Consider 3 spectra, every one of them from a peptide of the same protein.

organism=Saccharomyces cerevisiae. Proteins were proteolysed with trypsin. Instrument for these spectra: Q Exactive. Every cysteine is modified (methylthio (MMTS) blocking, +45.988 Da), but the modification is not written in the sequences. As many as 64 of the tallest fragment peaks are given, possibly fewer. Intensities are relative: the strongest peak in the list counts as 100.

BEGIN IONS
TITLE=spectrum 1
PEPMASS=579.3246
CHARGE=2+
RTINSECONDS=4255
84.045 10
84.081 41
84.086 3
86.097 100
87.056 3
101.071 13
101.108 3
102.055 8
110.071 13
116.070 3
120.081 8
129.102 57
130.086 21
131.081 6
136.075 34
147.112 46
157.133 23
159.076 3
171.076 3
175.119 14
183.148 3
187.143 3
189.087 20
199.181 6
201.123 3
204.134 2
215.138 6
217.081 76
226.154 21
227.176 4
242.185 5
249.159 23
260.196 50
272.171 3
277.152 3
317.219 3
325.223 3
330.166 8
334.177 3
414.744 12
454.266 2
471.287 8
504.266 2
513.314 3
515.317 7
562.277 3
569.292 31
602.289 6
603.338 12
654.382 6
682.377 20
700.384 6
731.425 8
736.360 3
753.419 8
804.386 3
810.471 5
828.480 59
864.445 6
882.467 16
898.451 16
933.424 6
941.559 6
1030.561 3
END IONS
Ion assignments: y1 +K = 147.112 | y2 +L = 260.196 | y4 +ED = 504.266 | y5 +V = 603.338 | y6 +K = 731.425 | y7 +P = 828.480 | y7++ = 414.744 | y8 +L = 941.559 | y8++ = 471.287 | b2 +SE = 217.081 | b3 +L = 330.166 | b6 +PKV = 654.382 | b8 +ED = 898.451 | y1-H2O = 129.102 | y1-NH3 = 130.086 | y2-H2O = 242.185 | y7-H2O = 810.471 | a2 = 189.087 | int. PK = 226.154 | int. PKV = 325.223 | int. PKVE = 454.266 | int. PKVED = 569.292 | int. PKVEDL = 682.377 | imm. E-H2O = 84.045 | imm. K-NH3 = 84.081 | imm. L/I = 86.097 | imm. K = 101.108 | imm. E = 102.055
Possible identities:
1. SELPKVEDLK: secure, 99%

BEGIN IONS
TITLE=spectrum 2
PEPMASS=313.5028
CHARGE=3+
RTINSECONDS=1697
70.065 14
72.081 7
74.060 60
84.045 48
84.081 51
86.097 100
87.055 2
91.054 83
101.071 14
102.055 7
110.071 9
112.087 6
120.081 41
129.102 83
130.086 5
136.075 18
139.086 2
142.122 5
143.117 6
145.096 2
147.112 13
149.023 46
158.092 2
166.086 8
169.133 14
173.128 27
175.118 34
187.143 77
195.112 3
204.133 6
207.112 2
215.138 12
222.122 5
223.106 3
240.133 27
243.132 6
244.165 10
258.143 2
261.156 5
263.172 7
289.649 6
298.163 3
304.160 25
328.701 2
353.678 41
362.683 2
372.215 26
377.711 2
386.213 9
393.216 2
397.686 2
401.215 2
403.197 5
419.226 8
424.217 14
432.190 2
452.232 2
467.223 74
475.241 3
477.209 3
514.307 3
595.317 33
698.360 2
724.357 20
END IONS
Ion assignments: y1 +R = 175.118 | y2 +E = 304.160 | y3 +Y = 467.223 | y4 +K = 595.317 | y4++ = 298.163 | y5 +E = 724.357 | y5++ = 362.683 | y6++ +I = 419.226 | b2 +TI = 215.138 | y1-NH3 = 158.092 | y4-NH3++ = 289.649 | y5-H2O++ = 353.678 | a1 = 74.060 | a2 = 187.143 | int. EK-H2O = 240.133 | int. IE = 243.132 | int. EK = 258.143 | imm. E-H2O = 84.045 | imm. K-NH3 = 84.081 | imm. L/I = 86.097 | imm. E = 102.055 | imm. R-NH3 = 112.087 | imm. Y = 136.075
Possible identities:
1. TIEKYER: secure, 99%

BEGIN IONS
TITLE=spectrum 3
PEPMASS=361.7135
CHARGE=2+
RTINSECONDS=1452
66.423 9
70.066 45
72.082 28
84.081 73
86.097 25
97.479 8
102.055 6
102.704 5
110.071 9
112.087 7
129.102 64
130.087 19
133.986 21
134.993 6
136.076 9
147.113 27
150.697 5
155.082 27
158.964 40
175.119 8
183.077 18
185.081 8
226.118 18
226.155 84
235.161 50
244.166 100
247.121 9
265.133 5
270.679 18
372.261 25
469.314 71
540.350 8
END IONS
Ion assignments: y1 +K = 147.113 | y2 +P = 244.166 | y3 +K = 372.261 | y4 +P = 469.314 | y4++ = 235.161 | y5 +A = 540.350 | y5++ = 270.679 | b2 +[-17.0265]-QA = 183.077 | y1-H2O = 129.102 | y1-NH3 = 130.087 | y2-H2O = 226.155 | a2 = 155.082 | a3 = 226.118 | imm. P = 70.066 | imm. K-NH3 = 84.081
Possible identities:
1. [-17.0265]-QAAPKPK: secure, 99%

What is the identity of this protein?
Eukaryotic peptide chain release factor GTP-binding subunit (SUP35, P05453).

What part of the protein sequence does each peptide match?
QAAPKPK (135-141), SELPKVEDLK (210-219), TIEKYER (291-297).

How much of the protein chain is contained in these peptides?
Residue count: 24 covered of 685 total (4%).